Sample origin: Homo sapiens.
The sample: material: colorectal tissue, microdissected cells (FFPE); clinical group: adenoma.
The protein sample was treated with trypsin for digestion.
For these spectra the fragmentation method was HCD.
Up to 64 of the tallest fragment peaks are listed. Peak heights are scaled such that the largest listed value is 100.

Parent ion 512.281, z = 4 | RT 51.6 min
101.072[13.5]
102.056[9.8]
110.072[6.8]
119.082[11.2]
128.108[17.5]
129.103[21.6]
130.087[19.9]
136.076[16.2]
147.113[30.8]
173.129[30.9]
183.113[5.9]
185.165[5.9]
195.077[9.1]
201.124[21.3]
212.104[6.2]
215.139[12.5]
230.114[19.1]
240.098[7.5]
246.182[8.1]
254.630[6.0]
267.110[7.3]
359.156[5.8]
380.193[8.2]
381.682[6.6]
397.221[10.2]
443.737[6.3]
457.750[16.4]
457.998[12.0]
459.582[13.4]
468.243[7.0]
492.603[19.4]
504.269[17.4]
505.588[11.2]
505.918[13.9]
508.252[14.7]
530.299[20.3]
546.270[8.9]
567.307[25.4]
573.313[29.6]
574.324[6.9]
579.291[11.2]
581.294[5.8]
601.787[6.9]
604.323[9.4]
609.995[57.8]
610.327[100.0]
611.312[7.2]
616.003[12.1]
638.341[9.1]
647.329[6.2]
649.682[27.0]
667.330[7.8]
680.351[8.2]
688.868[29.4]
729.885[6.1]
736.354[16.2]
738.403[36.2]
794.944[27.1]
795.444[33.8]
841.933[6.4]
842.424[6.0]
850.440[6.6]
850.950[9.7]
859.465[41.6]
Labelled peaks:
- y1, 147.113
- y11++, 638.341
- y12++, 688.868
- y12+++, 459.582
- y13++, 738.403
- y13+++, 492.603
- y14++, 794.944
- y14+++, 530.299
- y15++, 859.465
- y15+++, 573.313
- y16+++, 616.003
- y17+++, 649.682
- b2, 201.124
- b15++, 850.950
- y1-H2O, 129.103
- y1-NH3, 130.087
- y8-NH3++, 443.737
- y12-NH3++, 680.351
- y13-NH3++, 729.885
- b2-H2O, 183.113
- a2, 173.129
- internal TQ-H2O, 212.104
- internal TQ, 230.114
- internal TQE, 359.156
- imm. Q, 101.072
- imm. E, 102.056
- y14++ 13C, 795.444
Top candidate: VTQEIVTERSVSSRQAQK
Probability correct: 99%
PTMs: none
Molecular formula: C84H148N28O31
Calculated mass: 2045.0865 Da
Bond coverage: 9 of 17
Taxon: Homo sapiens